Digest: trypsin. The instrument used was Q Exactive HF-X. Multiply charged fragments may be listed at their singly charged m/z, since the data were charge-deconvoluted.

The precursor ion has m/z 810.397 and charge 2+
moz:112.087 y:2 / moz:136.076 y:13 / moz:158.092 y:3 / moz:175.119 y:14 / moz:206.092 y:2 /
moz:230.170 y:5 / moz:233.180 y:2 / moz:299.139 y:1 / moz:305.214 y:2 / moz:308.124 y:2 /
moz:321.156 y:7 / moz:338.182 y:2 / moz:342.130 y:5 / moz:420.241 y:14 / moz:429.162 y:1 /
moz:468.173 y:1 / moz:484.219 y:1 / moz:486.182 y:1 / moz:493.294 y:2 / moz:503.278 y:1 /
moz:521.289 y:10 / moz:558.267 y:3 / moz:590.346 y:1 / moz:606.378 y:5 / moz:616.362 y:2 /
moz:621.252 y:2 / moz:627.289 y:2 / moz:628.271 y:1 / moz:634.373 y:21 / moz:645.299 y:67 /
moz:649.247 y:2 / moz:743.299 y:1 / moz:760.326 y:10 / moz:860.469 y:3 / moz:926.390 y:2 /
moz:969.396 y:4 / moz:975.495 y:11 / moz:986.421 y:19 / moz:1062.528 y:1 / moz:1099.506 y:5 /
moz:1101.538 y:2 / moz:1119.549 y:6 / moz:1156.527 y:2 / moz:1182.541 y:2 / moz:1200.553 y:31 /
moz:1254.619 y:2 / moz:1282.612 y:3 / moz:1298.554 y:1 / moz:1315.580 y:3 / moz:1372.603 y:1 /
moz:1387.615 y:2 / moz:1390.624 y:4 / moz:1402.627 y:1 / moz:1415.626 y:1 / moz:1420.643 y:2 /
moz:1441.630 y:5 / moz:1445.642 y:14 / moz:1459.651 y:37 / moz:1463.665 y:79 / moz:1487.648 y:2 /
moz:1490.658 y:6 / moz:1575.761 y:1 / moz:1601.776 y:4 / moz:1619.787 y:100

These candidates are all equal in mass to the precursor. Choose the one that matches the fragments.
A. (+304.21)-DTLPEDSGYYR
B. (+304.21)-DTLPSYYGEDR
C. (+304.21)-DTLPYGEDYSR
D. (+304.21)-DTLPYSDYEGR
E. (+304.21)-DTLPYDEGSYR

The answer is A, (+304.21)-DTLPEDSGYYR.

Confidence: 0.99
Peak annotations:
m/z 112.087: R-NH3 immonium
m/z 136.076: Y immonium
m/z 158.092: y1-NH3
m/z 175.119: y1
m/z 305.214: intact tag
m/z 308.124: int(SGY)
m/z 321.156: y2-NH3
m/z 338.182: y2
m/z 342.130: int(PED)
m/z 420.241: b1
m/z 429.162: int(PEDS)
m/z 484.219: y3-NH3
m/z 486.182: int(PEDSG)
m/z 493.294: a2
m/z 503.278: b2-H2O
m/z 521.289: b2
m/z 558.267: y4
m/z 606.378: a3
m/z 616.362: b3-H2O
m/z 627.289: y5-H2O
m/z 628.271: y5-NH3
m/z 634.373: b3
m/z 645.299: y5
m/z 649.247: int(PEDSGY)
m/z 743.299: y6-NH3
m/z 760.326: y6
m/z 860.469: b5
m/z 969.396: y8-NH3
m/z 975.495: b6
m/z 986.421: y8
m/z 1062.528: b7
m/z 1099.506: y9
m/z 1101.538: b8-H2O
m/z 1119.549: b8
m/z 1182.541: y10-H2O
m/z 1200.553: y10
m/z 1254.619: a9
m/z 1282.612: b9
m/z 1619.787: prec